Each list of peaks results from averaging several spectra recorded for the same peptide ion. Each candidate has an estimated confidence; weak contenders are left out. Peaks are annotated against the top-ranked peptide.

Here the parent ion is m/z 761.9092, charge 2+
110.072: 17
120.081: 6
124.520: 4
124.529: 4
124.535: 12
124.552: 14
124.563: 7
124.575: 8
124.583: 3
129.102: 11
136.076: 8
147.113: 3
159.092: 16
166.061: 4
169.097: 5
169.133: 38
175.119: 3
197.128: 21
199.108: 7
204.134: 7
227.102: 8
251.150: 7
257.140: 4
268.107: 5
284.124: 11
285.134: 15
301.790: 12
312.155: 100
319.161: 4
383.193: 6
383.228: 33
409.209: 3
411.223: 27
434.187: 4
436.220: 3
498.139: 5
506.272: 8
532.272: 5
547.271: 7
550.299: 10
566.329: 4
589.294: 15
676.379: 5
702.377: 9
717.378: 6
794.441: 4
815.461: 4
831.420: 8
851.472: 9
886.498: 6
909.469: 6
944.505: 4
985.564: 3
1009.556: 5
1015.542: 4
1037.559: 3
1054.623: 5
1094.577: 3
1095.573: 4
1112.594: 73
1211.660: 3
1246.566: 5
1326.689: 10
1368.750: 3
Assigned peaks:
147.113 y1+ +K
204.134 y2+ +G
319.161 y3+ +D
434.187 y4+ +D
547.271 y5+ +L
717.378 y7+ +GI
831.420 y8+ +N
944.505 y9+ +I
1015.542 y10+ +A
1112.594 y11+ +P
1211.660 y12+ +V
1326.689 y13+ +D
197.128 b2+ +PV
312.155 b3+ +D
411.223 b4+ +V
129.102 y1-H2O+
1094.577 y11-H2O+
1095.573 y11-NH3+
169.133 a2+
383.228 a4+
169.097 int. PA
383.193 int. DVPA
566.329 int. PAINGI
Peptide: PVDVPAINGILDDGK - high
Monoisotopic mass: 1521.8039 Da | Intensity explained: 57% | Protein match: Elongation factor G (fusA, P0A6M8) | Protein positions: 289-303 | Order not fixed by the main ion series: P1-V2, G9-I10

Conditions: Species of origin: Escherichia coli. Fragmentation = HCD.